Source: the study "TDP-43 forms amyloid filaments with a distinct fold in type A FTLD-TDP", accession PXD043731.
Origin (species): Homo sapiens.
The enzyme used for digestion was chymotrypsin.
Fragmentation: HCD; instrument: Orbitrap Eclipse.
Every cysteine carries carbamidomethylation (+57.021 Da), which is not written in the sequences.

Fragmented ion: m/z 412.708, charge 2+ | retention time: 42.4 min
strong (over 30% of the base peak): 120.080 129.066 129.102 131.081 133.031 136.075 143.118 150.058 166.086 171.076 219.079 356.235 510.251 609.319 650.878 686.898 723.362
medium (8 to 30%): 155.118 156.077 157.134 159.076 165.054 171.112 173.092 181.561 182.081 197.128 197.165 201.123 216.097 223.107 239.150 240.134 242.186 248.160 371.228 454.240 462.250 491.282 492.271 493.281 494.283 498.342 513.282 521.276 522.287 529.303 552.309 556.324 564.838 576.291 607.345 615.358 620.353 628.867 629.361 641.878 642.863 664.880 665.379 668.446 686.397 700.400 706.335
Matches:
* TNVRMGF: almost certain, 99%
Modifications: none; Molecular formula: C35H57N11O10S; Calculated monoisotopic mass: 823.4011 Da; Share of listed intensity explained: 24%; Cleavages seen: 5 of 6; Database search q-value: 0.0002; From protein: Adenosine 5'-monophosphoramidase HINT3 (HINT3, Q9NQE9); Protein positions: 127-133
What each peak is: 120.080 -> Imm-F, 166.086 -> y1, 216.097 -> b2, 223.107 -> y2, 454.240 -> b4-NH3, 510.251 -> y4, 609.319 -> y5, 706.335 -> y6-NH3, 723.362 -> y6